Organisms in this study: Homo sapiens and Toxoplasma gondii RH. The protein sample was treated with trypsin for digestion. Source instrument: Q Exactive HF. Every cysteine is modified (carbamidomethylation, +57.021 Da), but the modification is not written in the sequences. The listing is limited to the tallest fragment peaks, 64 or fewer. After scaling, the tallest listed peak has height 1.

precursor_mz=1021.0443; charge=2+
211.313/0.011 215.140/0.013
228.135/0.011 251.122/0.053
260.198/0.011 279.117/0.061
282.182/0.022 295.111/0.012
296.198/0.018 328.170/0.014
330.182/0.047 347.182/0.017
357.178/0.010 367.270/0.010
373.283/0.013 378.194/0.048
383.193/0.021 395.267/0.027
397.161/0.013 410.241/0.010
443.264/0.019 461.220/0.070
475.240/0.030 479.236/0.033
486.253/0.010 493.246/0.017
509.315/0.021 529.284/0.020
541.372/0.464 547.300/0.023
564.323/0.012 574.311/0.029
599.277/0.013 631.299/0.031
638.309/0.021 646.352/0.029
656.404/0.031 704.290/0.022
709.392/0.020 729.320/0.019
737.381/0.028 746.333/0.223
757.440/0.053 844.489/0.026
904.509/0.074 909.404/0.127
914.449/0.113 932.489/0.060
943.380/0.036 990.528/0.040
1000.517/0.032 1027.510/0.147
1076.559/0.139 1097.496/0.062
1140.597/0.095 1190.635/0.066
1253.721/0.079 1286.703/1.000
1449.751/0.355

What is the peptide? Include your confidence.
MFVTLYPLGDFTDPALLK
Match probability: 99%

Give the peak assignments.
1286.70: y12, 541.37: y5, 1449.75: y13, 1076.56: y10, 904.51: y8, 461.22: b4-H2O, 279.12: b2, 251.12: a2, 757.44: y7, 479.24: b4, 656.40: y6, 574.31: b5-H2O, 737.38: b6-H2O, 395.27: internal-PALL, 282.18: internal-PAL, 383.19: internal-PLGD, 373.28: y3, 215.14: internal-TL, 260.20: y2

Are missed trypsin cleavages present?
None were missed.

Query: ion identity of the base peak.
At m/z 1286.703: y12, corresponding to the last 12 residues (PLGDFTDPALLK), charge 1+.